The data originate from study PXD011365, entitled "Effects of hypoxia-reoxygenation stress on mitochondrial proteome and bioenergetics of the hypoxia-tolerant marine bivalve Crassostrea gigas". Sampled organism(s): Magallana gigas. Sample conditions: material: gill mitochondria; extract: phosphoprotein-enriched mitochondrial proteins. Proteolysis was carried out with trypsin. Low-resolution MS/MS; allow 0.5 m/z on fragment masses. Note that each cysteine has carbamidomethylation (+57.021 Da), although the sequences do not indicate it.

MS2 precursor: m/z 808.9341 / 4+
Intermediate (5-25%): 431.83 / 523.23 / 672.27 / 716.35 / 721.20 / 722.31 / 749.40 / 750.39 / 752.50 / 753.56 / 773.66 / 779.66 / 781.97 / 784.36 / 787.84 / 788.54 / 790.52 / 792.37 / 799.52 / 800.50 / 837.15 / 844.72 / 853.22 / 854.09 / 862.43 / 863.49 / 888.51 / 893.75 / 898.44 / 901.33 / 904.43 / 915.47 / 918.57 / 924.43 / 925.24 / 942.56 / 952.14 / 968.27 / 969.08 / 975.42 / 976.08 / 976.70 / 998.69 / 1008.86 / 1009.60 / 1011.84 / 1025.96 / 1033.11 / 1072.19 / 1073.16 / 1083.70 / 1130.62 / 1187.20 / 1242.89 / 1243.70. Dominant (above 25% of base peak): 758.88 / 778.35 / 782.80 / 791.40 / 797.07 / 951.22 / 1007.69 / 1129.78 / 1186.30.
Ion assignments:
y13++ 779.66
y14++ +D 837.15
y15++ +I 893.75
y16++ +D 951.22
y17++ +L 1007.69
y17+++ 672.27
y18++ +E 1072.19
y19++ +D 1129.78
y20++ +L 1186.30
y20+++ 791.40
y21++ +I 1242.89
y23+++ +PE 904.43
y25+++ +TN 976.08
b5+ 523.23
b7+ +PE 749.40
b8+ +I 862.43
b8++ 431.83
b9+ +L 975.42
y6-H2O+ or y19+++ 753.56
b7+ 13C 750.39
b8+ 13C 863.49
Proposed peptides:
  HAVTNPEILDELDIDEETKSVLLQNIKR (confidence 0.99)
PTMs: none
Molecular formula: C140H234N38O49
Cleavages seen: 11 of 27
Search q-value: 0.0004
Stretches of unproven order: H1-V3, T4-N5, P6-E7, E16-R28